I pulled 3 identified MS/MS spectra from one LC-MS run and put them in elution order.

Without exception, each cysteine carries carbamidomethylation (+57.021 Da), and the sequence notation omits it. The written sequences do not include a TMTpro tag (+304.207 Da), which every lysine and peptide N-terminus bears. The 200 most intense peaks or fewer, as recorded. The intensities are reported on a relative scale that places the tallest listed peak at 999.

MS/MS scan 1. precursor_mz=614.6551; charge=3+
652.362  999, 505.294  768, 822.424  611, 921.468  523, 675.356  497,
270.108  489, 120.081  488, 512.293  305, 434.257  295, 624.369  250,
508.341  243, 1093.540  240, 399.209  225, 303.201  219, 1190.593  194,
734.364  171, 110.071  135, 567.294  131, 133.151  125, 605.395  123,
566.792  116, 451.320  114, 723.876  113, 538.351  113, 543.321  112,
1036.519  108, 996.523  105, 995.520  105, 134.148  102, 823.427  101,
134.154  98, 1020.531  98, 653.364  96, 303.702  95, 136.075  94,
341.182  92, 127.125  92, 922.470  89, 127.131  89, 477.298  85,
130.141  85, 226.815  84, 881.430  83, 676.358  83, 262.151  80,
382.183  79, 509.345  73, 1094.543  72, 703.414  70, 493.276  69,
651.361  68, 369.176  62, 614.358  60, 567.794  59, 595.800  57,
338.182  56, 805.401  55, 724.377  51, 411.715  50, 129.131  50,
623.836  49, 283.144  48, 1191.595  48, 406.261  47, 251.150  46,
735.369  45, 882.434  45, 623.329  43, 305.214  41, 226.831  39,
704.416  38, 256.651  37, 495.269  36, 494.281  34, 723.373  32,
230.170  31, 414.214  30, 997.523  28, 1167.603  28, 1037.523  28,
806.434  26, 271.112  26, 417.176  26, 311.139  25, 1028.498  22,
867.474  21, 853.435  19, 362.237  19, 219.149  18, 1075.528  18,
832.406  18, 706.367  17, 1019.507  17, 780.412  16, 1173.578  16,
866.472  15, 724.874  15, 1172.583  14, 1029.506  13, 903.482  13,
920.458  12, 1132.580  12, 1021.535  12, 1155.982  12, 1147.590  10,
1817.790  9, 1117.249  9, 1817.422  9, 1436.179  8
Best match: EAFPGDVFYLHSR [confident, 99%]
Calculated mass: 1840.9433 Da
Precursor error: +0.1 ppm
Peak assignments:
  652.362 b3
  505.294 b2
  822.424 y6
  921.468 b6
  675.356 y5
  270.108 int PGD
  120.081 imm F
  512.293 y4
  434.257 b1
  624.369 a3
  1093.540 y9
  399.209 y3
  1190.593 y10
  110.071 imm H
  133.151 tag reporter
  1036.519 y8
  134.148 tag reporter
  823.427 y6+i
  134.154 tag reporter
  1020.531 b7
  653.364 b3+i
  136.075 imm Y
  127.125 tag reporter
  922.470 b6+i
  127.131 tag reporter
  477.298 a2
  130.141 tag reporter
  676.358 y5+i
  262.151 y2
  382.183 y3-17
  1094.543 y9+i
  369.176 int PGDV
  595.800 y10^2
  338.182 y5^2
  805.401 y6-17
  411.715 y6^2
  129.131 tag reporter
  283.144 int FY-28
  1191.595 y10+i
  406.261 a1
  251.150 int LH
  305.214 whole tag
  256.651 y4^2
  495.269 y4-17
  494.281 y4-18
  414.214 int YLH
  1167.603 b8
  1037.523 y8+i
  806.434 b5
  271.112 int PGD+i
  417.176 int FPGD
  311.139 int FY
  1075.528 y9-18
  1173.578 y10-18+i
  1172.583 y10-18
  903.482 y7-18
  1021.535 b7+i

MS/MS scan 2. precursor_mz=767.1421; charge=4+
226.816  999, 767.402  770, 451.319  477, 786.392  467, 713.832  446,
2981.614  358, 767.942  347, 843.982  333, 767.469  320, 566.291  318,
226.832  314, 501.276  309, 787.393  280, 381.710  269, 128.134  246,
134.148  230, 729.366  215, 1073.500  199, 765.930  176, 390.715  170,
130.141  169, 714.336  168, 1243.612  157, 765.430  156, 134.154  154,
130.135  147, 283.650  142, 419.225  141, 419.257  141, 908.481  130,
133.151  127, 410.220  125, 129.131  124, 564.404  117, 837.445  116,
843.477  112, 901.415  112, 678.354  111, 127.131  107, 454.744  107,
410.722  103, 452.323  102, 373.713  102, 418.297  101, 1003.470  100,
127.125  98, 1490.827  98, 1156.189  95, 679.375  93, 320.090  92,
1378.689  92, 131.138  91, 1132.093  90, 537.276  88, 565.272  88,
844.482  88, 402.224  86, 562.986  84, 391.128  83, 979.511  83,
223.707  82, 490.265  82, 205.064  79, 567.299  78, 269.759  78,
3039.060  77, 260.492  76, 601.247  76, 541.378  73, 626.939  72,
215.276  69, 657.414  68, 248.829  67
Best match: NM(ox)ITGAAQM(ox)DGAILVVAATDGPMPQTR [probable, 90%]
Calculated mass: 3064.5316 Da
Precursor error: +2.5 ppm
Peak assignments:
  786.392 y7
  566.291 b2
  501.276 y4
  787.393 y7+i
  128.134 tag reporter
  134.148 tag reporter
  729.366 y6
  1073.500 y10
  130.141 tag reporter
  1243.612 y12
  134.154 tag reporter
  130.135 tag reporter
  419.257 b1
  908.481 b6
  133.151 tag reporter
  129.131 tag reporter
  837.445 b5
  901.415 y8
  127.131 tag reporter
  127.125 tag reporter
  679.375 b3
  320.090 int M(ox)DG
  131.138 tag reporter
  844.482 b6-64
  391.128 int QM(ox)D
  979.511 b7
  567.299 b2+i

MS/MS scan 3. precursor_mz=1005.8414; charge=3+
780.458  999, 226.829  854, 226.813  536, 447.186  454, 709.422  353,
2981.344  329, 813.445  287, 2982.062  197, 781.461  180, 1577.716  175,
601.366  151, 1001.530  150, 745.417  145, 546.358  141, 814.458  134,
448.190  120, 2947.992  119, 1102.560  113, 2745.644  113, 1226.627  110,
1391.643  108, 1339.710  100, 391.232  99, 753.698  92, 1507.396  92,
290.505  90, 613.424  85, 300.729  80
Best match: GLAYAPYADLVWCETSTPDLELAR [probable, 90%]
Calculated mass: 3014.5020 Da
Precursor error: +0.1 ppm
Peak assignments:
  780.458 b5
  447.186 int PYAD
  709.422 b4
  813.445 y7
  781.461 b5+i
  1577.716 y13
  601.366 y5
  1001.530 y9
  546.358 b3
  448.190 int PYAD+i
  1102.560 y10
  1226.627 b9
  1391.643 y12
  1339.710 b10

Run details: Protein cleavage by trypsin. For these measurements the instrument was Orbitrap Fusion Lumos.